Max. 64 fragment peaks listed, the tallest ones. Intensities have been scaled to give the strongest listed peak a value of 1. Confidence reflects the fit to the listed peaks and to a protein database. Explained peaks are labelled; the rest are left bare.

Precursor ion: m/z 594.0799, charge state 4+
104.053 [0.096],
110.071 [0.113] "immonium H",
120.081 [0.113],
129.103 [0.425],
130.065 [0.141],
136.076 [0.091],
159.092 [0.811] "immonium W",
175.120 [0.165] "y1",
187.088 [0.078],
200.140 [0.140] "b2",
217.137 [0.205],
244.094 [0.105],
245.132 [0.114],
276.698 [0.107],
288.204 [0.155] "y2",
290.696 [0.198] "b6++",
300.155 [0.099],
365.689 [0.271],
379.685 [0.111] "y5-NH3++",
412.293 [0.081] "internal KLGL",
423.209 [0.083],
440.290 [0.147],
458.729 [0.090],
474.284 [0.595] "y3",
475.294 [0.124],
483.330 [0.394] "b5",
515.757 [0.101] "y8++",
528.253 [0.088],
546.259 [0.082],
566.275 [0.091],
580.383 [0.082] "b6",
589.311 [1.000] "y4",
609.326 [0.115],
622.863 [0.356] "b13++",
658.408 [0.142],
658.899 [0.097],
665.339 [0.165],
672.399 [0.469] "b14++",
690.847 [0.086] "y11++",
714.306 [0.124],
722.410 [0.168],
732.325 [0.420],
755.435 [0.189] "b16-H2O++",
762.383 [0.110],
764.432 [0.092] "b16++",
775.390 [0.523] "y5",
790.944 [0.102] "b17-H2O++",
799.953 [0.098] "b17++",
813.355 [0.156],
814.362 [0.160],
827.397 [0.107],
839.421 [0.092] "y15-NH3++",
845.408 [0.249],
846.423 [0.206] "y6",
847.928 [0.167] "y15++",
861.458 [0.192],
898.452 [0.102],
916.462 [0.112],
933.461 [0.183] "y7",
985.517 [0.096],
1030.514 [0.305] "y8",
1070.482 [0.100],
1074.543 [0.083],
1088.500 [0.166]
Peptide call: AKLGLPVGSGIHNVPSAWDWLR
Estimated confidence: high
PTMs: none; Calculated monoisotopic mass: 2372.2753 Da; Error: +6.4 ppm; Explained intensity: 56%; Backbone bonds with an ion: 14 of 21; Protein match: Tetrahydromethanopterin S-methyltransferase subunit H (mtrH, Q6LWY7); Residues: 217-238; Protein's organism: Methanococcus maripaludis; Neutral mass: 2372.290 Da; Stretches of unproven order: A1-K2, L3-L5, G8-I11, H12-N13

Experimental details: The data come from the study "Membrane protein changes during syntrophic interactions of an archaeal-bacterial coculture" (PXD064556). Species listed for the study: Nitratidesulfovibrio vulgaris str. Hildenborough and Methanococcus maripaludis S2. Conditions of this sample: treatment: monoculture; material: whole cells; medium: CCMA medium, anaerobic, 37 °C; time: stationary phase. Proteins were proteolysed with trypsin. Instrument = Orbitrap Exploris 480; fragmentation = HCD.